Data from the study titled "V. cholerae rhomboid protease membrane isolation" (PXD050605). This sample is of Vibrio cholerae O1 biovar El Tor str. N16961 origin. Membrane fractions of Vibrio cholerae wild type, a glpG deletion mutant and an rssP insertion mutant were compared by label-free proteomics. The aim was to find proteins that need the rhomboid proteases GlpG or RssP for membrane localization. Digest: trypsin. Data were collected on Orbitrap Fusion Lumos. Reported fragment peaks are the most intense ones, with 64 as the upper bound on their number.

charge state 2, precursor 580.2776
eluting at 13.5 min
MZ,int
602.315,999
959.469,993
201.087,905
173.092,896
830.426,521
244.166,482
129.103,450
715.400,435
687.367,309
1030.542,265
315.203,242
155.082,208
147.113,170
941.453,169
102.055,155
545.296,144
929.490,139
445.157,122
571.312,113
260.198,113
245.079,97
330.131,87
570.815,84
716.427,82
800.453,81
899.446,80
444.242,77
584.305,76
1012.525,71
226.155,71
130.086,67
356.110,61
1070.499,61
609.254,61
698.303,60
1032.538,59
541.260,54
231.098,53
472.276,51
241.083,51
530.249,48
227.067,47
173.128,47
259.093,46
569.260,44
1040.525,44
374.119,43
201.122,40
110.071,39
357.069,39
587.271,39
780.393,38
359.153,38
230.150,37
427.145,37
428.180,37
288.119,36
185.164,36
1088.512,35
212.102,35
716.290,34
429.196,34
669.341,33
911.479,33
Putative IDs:
  AEEDLGTEAPK: 99%
Modifications: none
Elemental formula: C48H78N12O21
Calculated mass: 1158.5404 Da
Precursor mass error: +0.2 ppm
Explained intensity: 76%
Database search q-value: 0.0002
Protein match: Flagellar protein FliL (VC_2127, Q9KQ74)
Protein positions: 2-12
Precursor neutral mass: 1158.541 Da
Residues whose order the peaks leave open: none
Annotated peaks: y1 = 147.113, y2 = 244.166, y3 = 315.203, y4 = 444.242, y5 = 545.296, y6 = 602.315, y7 = 715.400, y8 = 830.426, y9 = 959.469, y10 = 1088.512, b2 = 201.087, b3 = 330.131, b4 = 445.157, y1-H2O = 129.103, y1-NH3 = 130.086, y2-H2O = 226.155, y6-H2O = 584.305, y9-H2O = 941.453, y10-H2O = 1070.499, b4-H2O = 427.145, b7-H2O = 698.303, a2 = 173.092, internal ED-H2O = 227.067, internal TE = 231.098, internal EE-H2O = 241.083, internal ED = 245.079, internal EE = 259.093, internal GTE = 288.119, internal EED-H2O = 356.110, internal GTEA = 359.153, internal EED = 374.119, imm(E) = 102.055